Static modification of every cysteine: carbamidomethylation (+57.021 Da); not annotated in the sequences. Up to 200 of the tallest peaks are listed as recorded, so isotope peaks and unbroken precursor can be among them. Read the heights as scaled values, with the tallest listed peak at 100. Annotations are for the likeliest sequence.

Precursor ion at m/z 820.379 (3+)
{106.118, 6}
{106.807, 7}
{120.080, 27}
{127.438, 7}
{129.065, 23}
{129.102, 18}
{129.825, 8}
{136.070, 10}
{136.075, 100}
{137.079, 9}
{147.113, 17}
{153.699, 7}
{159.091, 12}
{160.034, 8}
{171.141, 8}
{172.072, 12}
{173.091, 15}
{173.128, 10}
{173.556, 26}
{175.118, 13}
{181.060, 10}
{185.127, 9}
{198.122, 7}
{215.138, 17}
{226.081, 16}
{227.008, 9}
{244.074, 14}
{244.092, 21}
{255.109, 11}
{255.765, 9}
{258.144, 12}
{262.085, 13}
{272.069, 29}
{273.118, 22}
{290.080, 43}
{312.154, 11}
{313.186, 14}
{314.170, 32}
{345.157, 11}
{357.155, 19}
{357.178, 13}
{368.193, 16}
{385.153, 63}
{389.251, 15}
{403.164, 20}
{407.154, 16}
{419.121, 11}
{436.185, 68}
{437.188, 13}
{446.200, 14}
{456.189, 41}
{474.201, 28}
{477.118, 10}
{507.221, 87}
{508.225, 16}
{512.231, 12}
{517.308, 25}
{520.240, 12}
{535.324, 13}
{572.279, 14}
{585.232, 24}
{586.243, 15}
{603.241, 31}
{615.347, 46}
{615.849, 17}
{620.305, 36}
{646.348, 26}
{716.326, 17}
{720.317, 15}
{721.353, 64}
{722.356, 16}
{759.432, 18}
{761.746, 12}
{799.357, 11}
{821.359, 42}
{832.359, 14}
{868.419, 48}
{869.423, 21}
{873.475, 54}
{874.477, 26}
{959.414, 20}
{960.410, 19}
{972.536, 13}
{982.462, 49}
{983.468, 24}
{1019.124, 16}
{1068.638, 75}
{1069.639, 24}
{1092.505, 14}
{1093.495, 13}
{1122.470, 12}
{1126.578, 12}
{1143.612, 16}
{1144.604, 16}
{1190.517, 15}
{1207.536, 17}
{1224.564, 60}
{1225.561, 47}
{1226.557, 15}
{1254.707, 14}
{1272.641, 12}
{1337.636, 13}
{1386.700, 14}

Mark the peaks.
y1 147.11; y3 436.19; y4 507.22; y5 620.31; y6 721.35; y7 868.42; y8 982.46; y10 1224.56; y11 1337.64; b2 290.08; b3 403.16; b4 474.20; b5 603.24; b6 716.33; b8 959.41; b9 1122.47; y1-H2O 129.10; y2-H2O 258.14; y9-H2O 1092.51; y10-NH3 1207.54; b2-H2O 272.07; b3-H2O 385.15; b4-H2O 456.19; b5-H2O 585.23; a2 262.09; a4 446.20; internal-LA 185.13; internal-TL 215.14; internal-DQ 244.09; internal-LAE 314.17; internal-CLA 345.16; internal-NQN 357.16; internal-LDQ 357.18; internal-DQY 407.15; internal-LDQY 520.24; immonium F 120.08; immonium Y 136.08; immonium Y isotope 137.08; y3 isotope 437.19; y4 isotope 508.23; b5-H2O isotope 586.24; y6 isotope 722.36; y7 isotope 869.42; b8 isotope 960.41; y8 isotope 983.47; y9-H2O isotope 1093.50; y10 isotope 1225.56; y10 2nd isotope 1226.56

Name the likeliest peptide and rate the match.
ECLAELDQYINQNFTLACEK
Probability correct: 0.99